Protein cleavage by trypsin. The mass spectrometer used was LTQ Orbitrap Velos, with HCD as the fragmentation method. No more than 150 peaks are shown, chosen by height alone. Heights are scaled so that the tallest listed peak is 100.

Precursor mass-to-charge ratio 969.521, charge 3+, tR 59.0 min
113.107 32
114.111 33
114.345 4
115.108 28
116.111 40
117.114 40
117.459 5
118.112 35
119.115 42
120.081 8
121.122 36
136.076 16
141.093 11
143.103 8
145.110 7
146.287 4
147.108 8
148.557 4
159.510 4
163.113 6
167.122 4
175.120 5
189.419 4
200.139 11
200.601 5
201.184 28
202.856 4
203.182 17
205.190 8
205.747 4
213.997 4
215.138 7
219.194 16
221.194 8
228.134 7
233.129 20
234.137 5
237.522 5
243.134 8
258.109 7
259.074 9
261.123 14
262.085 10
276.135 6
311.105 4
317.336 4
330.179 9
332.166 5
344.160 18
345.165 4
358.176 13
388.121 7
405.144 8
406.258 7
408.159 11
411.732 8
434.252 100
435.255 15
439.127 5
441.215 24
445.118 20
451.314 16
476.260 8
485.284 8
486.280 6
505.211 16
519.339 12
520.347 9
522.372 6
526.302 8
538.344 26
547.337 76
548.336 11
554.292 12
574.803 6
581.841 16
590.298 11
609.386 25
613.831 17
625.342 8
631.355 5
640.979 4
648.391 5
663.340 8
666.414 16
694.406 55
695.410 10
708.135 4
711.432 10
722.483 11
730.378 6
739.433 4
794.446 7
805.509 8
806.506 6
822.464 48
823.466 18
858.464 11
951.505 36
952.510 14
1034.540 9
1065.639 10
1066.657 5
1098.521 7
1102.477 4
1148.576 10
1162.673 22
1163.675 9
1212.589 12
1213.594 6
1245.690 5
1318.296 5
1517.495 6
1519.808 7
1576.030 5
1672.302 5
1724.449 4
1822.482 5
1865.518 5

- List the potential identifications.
  [iTRAQ8plex]-ELFQEM[Oxidation]NIELIPPYM[Oxidation]IASK[iTRAQ8plex] [99%]

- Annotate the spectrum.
  113.107,reporter
114.111,reporter
115.108,reporter
116.111,reporter
117.114,reporter
118.112,reporter
119.115,reporter
121.122,reporter
136.076,immonium Y
200.139,NI-28 internal
215.138,IE-28 internal
228.134,NI internal
233.129,PY-28 internal
234.137,PY-28 internal M+1
243.134,IE internal
258.109,QE internal
261.123,PY internal
262.085,M[Oxidation]N internal
276.135,FQ internal
311.105,YM[Oxidation] internal
332.166,M[Oxidation]IA internal
358.176,PPY internal
405.144,QEM[Oxidation] internal
406.258,a1
408.159,PYM[Oxidation] internal
434.252,b1
435.255,b1 M+1
451.314,y1
505.211,PPYM[Oxidation] internal
519.339,a2
520.347,a2 M+1
538.344,y2
547.337,b2
548.336,b2 M+1
581.841,y8-64(2+)
609.386,y3
613.831,y8(2+)
666.414,a3
694.406,b3
695.410,b3 M+1
722.483,y4
805.509,y5-64
806.506,y5-64 M+1
822.464,b4
823.466,b4 M+1
951.505,b5
952.510,b5 M+1
1034.540,y15-17(2+)
1098.521,b6
1148.576,b7-64
1162.673,y8-64
1163.675,y8-64 M+1
1212.589,b7
1213.594,b7 M+1

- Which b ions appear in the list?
  b1, b2, b3, b4, b5, b6 and b7.

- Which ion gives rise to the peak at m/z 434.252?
  m/z 434.252 = b1; the first residue (E), charge 1+.